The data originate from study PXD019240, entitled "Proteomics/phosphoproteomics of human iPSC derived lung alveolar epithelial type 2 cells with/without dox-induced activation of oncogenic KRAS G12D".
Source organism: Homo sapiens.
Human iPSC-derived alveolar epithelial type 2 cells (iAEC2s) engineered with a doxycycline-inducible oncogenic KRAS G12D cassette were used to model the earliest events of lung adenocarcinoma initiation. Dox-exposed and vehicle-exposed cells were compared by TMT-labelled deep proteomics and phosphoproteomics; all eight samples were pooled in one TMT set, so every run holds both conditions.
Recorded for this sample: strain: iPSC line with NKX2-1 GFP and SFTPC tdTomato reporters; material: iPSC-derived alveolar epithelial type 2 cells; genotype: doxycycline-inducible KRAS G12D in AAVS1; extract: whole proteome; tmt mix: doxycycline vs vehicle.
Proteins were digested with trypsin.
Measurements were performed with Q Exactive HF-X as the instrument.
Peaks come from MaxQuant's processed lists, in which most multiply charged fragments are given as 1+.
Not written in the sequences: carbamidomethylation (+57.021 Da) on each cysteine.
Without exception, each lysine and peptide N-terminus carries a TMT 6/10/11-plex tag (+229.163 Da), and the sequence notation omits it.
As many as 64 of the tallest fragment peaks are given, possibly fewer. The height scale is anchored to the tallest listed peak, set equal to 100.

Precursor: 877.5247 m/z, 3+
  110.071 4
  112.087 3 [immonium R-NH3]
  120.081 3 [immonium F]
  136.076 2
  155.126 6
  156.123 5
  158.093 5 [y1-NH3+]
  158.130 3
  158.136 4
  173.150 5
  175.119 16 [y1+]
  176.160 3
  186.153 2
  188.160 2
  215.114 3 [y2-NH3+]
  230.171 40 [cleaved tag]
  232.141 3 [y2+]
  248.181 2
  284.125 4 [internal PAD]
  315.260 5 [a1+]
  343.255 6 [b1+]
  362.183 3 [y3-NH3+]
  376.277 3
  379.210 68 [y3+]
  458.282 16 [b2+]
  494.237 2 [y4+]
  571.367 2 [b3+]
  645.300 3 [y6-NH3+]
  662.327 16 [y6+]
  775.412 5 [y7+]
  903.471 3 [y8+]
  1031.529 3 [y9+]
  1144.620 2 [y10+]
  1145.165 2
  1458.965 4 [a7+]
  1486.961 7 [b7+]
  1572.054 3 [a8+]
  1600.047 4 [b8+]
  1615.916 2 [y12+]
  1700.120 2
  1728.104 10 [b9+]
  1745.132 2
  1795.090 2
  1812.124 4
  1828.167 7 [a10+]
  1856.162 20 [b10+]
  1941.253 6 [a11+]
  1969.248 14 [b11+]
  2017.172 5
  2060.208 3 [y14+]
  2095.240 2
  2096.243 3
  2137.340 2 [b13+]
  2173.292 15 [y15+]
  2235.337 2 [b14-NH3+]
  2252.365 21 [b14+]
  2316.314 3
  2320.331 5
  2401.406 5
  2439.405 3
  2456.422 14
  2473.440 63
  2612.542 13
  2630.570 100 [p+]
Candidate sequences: {"LDLSKNKLQQLPADFGR": "99%"}
Elemental formula: C110[13C]12H203N28[15N]3O32
Theoretical neutral mass: 2629.5524 Da
Precursor error: -0.1 ppm
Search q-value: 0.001
Protein match: Leucine-rich repeat-containing protein 59 (LRRC59, Q96AG4)
Protein positions: 67-83
Species: Homo sapiens